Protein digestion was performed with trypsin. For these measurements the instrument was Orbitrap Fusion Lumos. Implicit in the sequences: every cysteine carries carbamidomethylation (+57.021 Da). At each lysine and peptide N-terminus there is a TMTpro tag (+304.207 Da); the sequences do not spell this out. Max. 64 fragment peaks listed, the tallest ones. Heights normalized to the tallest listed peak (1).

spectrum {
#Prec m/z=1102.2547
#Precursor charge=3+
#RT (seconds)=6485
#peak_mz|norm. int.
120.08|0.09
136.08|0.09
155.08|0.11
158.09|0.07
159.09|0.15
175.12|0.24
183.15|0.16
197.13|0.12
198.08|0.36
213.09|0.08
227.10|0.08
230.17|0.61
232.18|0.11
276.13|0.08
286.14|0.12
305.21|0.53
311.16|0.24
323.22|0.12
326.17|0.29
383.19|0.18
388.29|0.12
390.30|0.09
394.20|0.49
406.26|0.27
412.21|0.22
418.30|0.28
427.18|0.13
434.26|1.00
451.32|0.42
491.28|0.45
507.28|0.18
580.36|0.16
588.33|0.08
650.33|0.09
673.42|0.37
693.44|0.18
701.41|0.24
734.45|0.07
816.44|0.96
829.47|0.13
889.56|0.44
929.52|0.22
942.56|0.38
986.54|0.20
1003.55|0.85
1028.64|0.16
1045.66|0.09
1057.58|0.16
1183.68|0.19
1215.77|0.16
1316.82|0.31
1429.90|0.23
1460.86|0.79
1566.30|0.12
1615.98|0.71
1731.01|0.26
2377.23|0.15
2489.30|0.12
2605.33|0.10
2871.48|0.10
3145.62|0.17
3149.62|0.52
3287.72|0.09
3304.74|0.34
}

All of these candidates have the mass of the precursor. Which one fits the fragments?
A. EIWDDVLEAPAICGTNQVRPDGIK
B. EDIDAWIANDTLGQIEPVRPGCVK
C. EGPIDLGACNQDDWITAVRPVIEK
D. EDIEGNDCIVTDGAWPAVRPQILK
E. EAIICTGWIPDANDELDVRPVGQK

Choose C, EGPIDLGACNQDDWITAVRPVIEK. Matched ions (b and y): 3 for A, 4 for B, 20 for C, 3 for D and 3 for E.

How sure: firm
Matched peaks: {"451.32": "y(1)", "580.36": "y(2)", "693.44": "y(3)", "889.56": "y(5)", "1045.66": "y(6)", "1215.77": "y(8)", "1316.82": "y(9)", "1429.90": "y(10)", "1615.98": "y(11)", "1731.01": "y(12)", "2489.30": "y(19)", "2871.48": "y(23)", "434.26": "b(1)", "491.28": "b(2)", "588.33": "b(3)", "701.41": "b(4)", "816.44": "b(5)", "929.52": "b(6)", "986.54": "b(7)", "1057.58": "b(8)", "1028.64": "y(6)-NH3", "406.26": "a(1)", "673.42": "a(4)", "3304.74": "p", "155.08": "GP internal", "197.13": "PV internal", "326.17": "PID internal", "383.19": "GPID internal", "159.09": "imm W", "305.21": "cleaved tag"}